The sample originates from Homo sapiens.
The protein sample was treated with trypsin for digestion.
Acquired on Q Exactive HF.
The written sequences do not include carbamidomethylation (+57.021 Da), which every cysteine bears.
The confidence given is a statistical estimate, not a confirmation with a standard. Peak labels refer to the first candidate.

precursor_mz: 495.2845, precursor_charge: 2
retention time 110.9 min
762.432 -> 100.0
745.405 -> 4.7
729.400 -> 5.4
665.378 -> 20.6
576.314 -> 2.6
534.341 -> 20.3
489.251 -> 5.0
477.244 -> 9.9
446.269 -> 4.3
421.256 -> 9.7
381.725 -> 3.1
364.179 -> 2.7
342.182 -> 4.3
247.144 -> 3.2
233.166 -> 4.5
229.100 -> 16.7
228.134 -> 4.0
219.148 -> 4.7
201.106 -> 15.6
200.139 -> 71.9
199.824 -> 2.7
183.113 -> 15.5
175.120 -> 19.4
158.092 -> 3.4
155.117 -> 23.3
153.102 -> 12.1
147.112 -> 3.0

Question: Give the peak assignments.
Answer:
- 158.092: y1-NH3
- 175.120: y1
- 200.139: a2
- 201.106: int(PM-CO)
- 219.148: int(FV-CO)
- 228.134: b2
- 229.100: int(PM)
- 247.144: int(FV)
- 342.182: int(IPM)
- 381.725: y6++
- 421.256: y3
- 489.251: int(PMLF)
- 534.341: y4
- 665.378: y5
- 745.405: y6-NH3
- 762.432: y6

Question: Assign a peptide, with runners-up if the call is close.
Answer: NIPMLFVR - 99%

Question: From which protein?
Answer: U6 snRNA-associated Sm-like protein LSm3 (LSM3, P62310), residues 81 to 88.